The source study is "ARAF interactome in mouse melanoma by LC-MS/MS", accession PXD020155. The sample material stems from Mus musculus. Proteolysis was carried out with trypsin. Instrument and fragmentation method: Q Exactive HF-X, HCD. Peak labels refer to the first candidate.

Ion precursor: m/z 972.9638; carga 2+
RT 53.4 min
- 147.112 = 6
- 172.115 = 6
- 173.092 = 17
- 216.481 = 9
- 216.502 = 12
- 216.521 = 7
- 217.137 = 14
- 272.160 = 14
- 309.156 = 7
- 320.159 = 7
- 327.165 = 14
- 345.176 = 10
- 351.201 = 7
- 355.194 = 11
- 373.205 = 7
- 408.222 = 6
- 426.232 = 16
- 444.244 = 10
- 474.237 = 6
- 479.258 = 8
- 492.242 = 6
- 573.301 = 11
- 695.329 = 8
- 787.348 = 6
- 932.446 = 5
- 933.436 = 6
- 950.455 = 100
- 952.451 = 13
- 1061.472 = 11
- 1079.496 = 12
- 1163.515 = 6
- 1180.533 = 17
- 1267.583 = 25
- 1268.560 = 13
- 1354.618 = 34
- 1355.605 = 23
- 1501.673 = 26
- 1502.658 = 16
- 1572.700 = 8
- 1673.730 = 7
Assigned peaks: 147.112 [y1]; 351.201 [y3]; 479.258 [y4]; 695.329 [y6]; 950.455 [y9]; 1079.496 [y10]; 1180.533 [y11]; 1267.583 [y12]; 1354.618 [y13]; 1501.673 [y14]; 1572.700 [y15]; 173.092 [b2]; 272.160 [b3]; 373.205 [b4]; 444.244 [b5]; 932.446 [y9-H2O]; 933.436 [y9-NH3]; 1061.472 [y10-H2O]; 1163.515 [y11-NH3]; 355.194 [b4-H2O]; 426.232 [b5-H2O]; 573.301 [b6-H2O]; 320.159 [internal TAF]
Peptide: TAVTAFSSTEPGTSEQGFK
Match probability: 0.99
Formula: C84H129N21O32 | Mass error: +0.9 ppm | Backbone bonds with an ion: 13 of 18 | Precursor neutral mass: 1943.913 Da